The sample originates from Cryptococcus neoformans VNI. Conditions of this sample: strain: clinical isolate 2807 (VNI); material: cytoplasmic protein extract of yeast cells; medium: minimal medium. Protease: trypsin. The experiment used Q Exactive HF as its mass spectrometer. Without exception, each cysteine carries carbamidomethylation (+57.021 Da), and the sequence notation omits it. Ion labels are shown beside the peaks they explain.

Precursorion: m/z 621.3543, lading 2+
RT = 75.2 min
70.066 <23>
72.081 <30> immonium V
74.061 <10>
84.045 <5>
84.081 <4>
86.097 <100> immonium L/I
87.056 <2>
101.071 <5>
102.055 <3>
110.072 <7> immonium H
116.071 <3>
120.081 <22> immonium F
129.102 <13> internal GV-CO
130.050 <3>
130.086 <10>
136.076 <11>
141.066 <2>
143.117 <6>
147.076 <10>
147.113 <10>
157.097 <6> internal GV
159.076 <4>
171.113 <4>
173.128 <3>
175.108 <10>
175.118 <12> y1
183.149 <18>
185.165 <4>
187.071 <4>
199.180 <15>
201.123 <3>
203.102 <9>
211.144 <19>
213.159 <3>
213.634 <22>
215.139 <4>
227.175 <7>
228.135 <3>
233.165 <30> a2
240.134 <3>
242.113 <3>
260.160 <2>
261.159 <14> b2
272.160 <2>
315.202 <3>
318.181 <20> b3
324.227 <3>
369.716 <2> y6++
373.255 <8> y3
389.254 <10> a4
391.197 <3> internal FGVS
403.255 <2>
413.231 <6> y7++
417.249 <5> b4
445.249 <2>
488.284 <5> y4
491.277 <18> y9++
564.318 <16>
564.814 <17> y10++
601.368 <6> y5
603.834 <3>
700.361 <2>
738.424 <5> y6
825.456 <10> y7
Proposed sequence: LFGVSHLDVVR - firm
Formula: C57H92N16O15
Bond coverage: 9 of 10
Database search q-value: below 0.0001
Protein match: malate dehydrogenase (CNAG_03266, J9VPV1)